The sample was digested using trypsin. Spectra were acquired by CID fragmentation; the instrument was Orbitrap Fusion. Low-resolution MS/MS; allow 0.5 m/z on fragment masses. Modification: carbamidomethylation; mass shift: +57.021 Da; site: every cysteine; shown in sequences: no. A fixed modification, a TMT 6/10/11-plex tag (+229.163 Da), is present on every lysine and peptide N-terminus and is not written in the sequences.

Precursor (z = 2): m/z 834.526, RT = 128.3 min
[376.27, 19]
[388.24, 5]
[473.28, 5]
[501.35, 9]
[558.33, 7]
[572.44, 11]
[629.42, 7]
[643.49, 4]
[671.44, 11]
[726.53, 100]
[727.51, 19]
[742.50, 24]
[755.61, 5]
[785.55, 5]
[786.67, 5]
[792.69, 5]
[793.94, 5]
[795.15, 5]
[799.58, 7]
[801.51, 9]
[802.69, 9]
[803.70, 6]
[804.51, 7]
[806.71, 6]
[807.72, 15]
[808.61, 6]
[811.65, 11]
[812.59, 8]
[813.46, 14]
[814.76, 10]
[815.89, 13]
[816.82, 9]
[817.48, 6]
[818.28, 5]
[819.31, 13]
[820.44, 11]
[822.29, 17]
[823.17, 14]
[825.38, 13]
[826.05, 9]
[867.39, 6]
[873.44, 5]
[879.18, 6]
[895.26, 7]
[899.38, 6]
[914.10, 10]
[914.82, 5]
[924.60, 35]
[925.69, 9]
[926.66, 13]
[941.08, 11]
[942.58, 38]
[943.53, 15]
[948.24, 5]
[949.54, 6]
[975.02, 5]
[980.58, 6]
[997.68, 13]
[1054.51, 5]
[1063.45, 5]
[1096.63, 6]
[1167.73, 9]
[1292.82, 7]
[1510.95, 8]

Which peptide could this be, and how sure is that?
TGLGLASLPGPVK
Est. probability: 99%

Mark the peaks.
[(376.27, "y1"), (388.24, "b2"), (473.28, "a3"), (501.35, "b3"), (558.33, "b4"), (572.44, "y3"), (629.42, "y4"), (643.49, "a5"), (671.44, "b5"), (726.53, "y5"), (727.51, "y5 M+1"), (742.50, "b6"), (801.51, "a7"), (825.38, "prec-H2O²⁺"), (924.60, "b8-H2O"), (925.69, "b8-H2O M+1"), (926.66, "y7"), (942.58, "b8"), (943.53, "b8 M+1"), (980.58, "y8-NH3"), (997.68, "y8"), (1096.63, "b10"), (1167.73, "y10"), (1292.82, "b12")]

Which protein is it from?
SURP and G-patch domain-containing protein 1 (SUGP1, Q8IWZ8), residues 132 to 144.

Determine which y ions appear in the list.
y1, y3, y4, y5, y7, y8 and y10.

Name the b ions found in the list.
b2, b3, b4, b5, b6, b8, b10 and b12.